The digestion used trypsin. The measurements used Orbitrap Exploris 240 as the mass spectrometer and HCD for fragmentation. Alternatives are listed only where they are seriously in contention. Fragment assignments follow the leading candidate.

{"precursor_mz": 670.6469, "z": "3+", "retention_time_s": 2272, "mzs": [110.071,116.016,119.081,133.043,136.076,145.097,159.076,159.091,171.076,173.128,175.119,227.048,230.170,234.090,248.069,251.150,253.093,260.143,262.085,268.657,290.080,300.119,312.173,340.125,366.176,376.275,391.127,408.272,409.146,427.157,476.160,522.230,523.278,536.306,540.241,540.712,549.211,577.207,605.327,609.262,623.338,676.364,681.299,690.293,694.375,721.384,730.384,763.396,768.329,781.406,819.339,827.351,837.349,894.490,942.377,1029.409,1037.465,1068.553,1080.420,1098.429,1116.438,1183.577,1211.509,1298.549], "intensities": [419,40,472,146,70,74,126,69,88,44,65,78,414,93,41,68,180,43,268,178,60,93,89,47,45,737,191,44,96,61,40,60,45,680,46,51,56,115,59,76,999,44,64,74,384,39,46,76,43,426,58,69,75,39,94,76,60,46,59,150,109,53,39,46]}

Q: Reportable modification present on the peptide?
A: Yes. Modification(s): carbamidomethylation on C2, carbamidomethylation on C14 and a TMT 6/10/11-plex tag on K15.

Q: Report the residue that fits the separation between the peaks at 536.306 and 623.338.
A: A difference of 87.032 is observed; it matches serine (S), residue mass 87.032.

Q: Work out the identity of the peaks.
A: 376.275 y1 +K[TMT6plex] | 536.306 y2 +C[Carbamidomethyl] | 268.657 y2^2 | 623.338 y3 +S | 312.173 y3^2 | 694.375 y4 +A | 781.406 y5 +S | 894.490 y6 +L | 1068.553 y8 +SS | 1183.577 y9 +D | 262.085 b2 +TC[Carbamidomethyl] | 391.127 b3 +E | 577.207 b4 +W | 690.293 b5 +I | 827.351 b6 +H | 942.377 b7 +D | 1029.409 b8 +S | 1116.438 b9 +S | 260.143 y2-NH3^2 | 605.327 y3-H2O | 676.364 y4-H2O | 763.396 y5-H2O | 1098.429 b9-H2O | 1211.509 b10-H2O | 1298.549 b11-H2O | 234.090 a2 | 549.211 a4 | 159.076 internal SA | 248.069 internal SC[Carbamidomethyl] | 251.150 internal IH | 253.093 internal HD | 290.080 internal C[Carbamidomethyl]E | 340.125 internal HDS | 366.176 internal IHD | 427.157 internal HDSS | 476.160 internal C[Carbamidomethyl]EW | 110.071 immonium H | 133.043 immonium C(cam) | 159.091 immonium W | 230.170 tag ion

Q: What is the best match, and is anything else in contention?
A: TC[Carbamidomethyl]EWIHDSSLSASC[Carbamidomethyl]K[TMT6plex] (firm, 99%)